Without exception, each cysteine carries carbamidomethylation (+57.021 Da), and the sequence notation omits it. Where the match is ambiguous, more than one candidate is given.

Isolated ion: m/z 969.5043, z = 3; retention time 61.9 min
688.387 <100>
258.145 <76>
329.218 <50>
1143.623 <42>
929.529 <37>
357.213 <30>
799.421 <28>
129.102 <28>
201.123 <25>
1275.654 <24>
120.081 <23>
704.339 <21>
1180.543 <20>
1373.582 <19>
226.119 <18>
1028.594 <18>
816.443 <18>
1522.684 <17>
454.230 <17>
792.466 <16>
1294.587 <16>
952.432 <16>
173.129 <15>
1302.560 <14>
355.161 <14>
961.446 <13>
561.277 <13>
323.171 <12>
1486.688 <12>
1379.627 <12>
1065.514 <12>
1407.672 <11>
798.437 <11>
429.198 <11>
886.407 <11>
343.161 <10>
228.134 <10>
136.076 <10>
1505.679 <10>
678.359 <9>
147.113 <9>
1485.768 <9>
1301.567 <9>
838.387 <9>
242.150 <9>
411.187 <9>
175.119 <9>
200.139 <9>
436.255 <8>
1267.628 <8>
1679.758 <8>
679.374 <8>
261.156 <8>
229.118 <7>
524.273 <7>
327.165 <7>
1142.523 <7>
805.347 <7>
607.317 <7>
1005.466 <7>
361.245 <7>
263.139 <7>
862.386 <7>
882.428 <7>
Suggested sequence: SLGVPPQLGNACNLDNLDVLQPTETIK, probability 0.50 / SLGVPPQIGNACNLDNLDVLQPTETIK, probability 0.50
These differ only by I and L, which have the same mass.
Observed mass: 2905.491 Da
Assigned peaks (best match): y1-H2O+ at 129.102, y1+ at 147.113, a2+ at 173.129, internal NL-CO at 200.139, b2+ at 201.123, internal PQ at 226.119, internal NL at 228.134, internal LD at 229.118, internal QL at 242.150, b3+ at 258.145, internal PPQ at 323.171, internal QPT at 327.165, a4+ at 329.218, internal NLD at 343.161, b4+ at 357.213, y3+ at 361.245, internal PTET at 429.198, b5-H2O+ at 436.255, internal PPQLGN at 607.317, b7+ at 679.374, y6+ at 688.387, b8+ at 792.466, y7-H2O+ at 798.437, y7-NH3+ at 799.421, y7+ at 816.443, y8+ at 929.529, y9+ at 1028.594, y10+ at 1143.623, y23++ at 1275.654, y13+ at 1485.768

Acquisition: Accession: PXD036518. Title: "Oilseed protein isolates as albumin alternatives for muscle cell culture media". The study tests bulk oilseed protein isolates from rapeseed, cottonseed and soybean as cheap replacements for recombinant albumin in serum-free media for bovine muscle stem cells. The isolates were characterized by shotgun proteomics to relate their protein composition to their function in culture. Sample details: organism: Brassica napus; material: rapeseed protein isolate; extract: alkaline extraction, acid precipitation, soluble at pH 7.2, ultrafiltration 3 kDa. Protease: trypsin. Spectra were acquired by HCD fragmentation; the instrument was Orbitrap Exploris 480.